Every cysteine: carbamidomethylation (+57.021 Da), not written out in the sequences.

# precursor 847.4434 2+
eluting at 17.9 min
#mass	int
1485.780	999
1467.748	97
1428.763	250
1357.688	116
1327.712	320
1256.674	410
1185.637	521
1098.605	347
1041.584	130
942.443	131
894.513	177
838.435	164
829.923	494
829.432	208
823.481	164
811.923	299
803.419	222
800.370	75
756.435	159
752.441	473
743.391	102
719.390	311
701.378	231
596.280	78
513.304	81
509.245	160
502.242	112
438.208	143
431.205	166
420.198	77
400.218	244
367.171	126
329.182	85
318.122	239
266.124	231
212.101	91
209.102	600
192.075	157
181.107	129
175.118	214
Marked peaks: 752.441: y7; 823.481: y8 +A; 894.513: y9 +A; 1041.584: y10 +F; 1098.605: y11 +G; 1185.637: y12 +S; 1256.674: y13 +A; 1327.712: y14 +A; 1428.763: y15 +T; 1485.780: y16 +G; 743.391: y16++; 811.923: y17++ +H; 209.102: b2 +AH; 266.124: b3 +G; 367.171: b4 +T; 438.208: b5 +A; 509.245: b6 +A; 596.280: b7 +S; 800.370: b9 +GF; 942.443: b11 +AA; 803.419: y17-NH3++; 420.198: b5-H2O; 181.107: a2; 838.435: prec-H2O++
First choice: AHGTAASGFAAPGPRPTK - very strong
Modifications: none
Molecular formula: C74H116N24O22
Monoisotopic mass: 1692.8696 Da
Share of listed intensity explained: 68%
Cleavages seen: 11 of 17
From protein: Uncharacterized protein (TGME49_263320, A0A125YZ15)
Protein's organism: Toxoplasma gondii
Stretches of unproven order: P12-K18

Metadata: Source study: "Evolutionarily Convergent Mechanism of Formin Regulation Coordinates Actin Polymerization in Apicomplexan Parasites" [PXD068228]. Taxonomy: Toxoplasma gondii ME49. Sample details: strain: ME49; extract: in-gel tryptic digest. The protease used was trypsin. Source instrument: Orbitrap Eclipse.